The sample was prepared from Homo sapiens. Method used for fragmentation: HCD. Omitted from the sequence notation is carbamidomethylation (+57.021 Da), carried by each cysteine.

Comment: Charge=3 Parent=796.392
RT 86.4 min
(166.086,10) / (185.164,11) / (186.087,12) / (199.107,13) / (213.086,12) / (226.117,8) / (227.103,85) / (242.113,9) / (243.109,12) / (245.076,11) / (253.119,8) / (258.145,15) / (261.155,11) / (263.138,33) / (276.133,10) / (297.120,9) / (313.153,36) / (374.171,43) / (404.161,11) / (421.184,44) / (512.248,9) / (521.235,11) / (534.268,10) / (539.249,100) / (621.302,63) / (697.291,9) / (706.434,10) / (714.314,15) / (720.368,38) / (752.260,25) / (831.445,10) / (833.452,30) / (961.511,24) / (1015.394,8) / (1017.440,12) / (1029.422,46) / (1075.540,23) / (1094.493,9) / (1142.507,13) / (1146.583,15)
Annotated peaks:
261.155,y2
421.184,y3
534.268,y4
621.302,y5
720.368,y6
833.452,y7
961.511,y9
1146.583,y11
714.314,b6
1029.422,b9
1142.507,b10
404.161,y3-NH3
697.291,b6-NH3
243.109,int ANG
Candidate peptides: {"WGQDQVAEDLVANGALVSICNK": "firm, 99%"}
Mods: only the fixed ones
Formula: C102H163N29O35S
Cleavages seen: 11 of 21
Source protein: Scaffold protein ILK (ILK, Q13418)
Residues: 110-131
Observed mass: 2386.154 Da
Order not shown by the fragments: W1-V6, A7-D9, A12-N13, G14-A15, N21-K22